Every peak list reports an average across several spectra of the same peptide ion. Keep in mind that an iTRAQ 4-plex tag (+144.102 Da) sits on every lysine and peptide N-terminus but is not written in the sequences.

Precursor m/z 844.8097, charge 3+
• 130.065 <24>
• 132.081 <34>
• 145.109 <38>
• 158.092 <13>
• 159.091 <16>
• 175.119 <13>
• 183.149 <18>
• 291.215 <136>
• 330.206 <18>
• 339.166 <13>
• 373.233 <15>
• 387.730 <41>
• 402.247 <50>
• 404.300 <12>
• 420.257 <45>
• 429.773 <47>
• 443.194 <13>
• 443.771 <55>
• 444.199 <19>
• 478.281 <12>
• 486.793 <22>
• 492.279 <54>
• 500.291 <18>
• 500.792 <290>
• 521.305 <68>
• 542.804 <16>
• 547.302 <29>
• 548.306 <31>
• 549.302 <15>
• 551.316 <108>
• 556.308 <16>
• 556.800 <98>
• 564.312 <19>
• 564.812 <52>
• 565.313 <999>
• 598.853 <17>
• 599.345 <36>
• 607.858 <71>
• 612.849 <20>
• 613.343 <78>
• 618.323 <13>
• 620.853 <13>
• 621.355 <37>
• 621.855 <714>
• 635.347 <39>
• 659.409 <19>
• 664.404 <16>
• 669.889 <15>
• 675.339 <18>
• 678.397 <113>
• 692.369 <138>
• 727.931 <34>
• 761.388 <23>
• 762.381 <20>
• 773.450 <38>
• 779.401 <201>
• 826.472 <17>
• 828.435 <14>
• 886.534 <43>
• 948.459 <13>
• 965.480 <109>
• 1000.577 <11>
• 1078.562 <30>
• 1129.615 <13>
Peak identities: y1 at 291.22, y2 at 420.26, y3 at 521.31, y4 at 635.35, y5 at 692.37, y6 at 779.40, y7 at 965.48, y8 at 1078.56, b3 at 659.41, b3++ at 330.21, b4 at 773.45, b5 at 886.53, b5++ at 443.77, b6 at 1000.58, b6++ at 500.79, b7 at 1129.62, b7++ at 565.31, b8++ at 621.86, b9++ at 678.40, b10++ at 727.93, y2-H2O at 402.25, y4-NH3 at 618.32, y5-NH3 at 675.34, y6-H2O at 761.39, y6-NH3 at 762.38, y7-NH3 at 948.46, b6-NH3++ at 492.28, b7-H2O++ at 556.31, b7-NH3++ at 556.80, b8-H2O++ at 612.85, b8-NH3++ at 613.34, b9-NH3++ at 669.89, immonium W at 159.09, whole tag at 145.11
Candidates:
1. KQNNLNELIVLWSGNTEK | near certain
Modifications: only the fixed ones | Calculated monoisotopic mass: 2531.4073 Da | Protein match: Inositol-3-phosphate synthase 1 (INO1, Q8I3Y8) | Residues: 239-256

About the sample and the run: Organism of origin: Plasmodium falciparum. Fragmentation mode: HCD.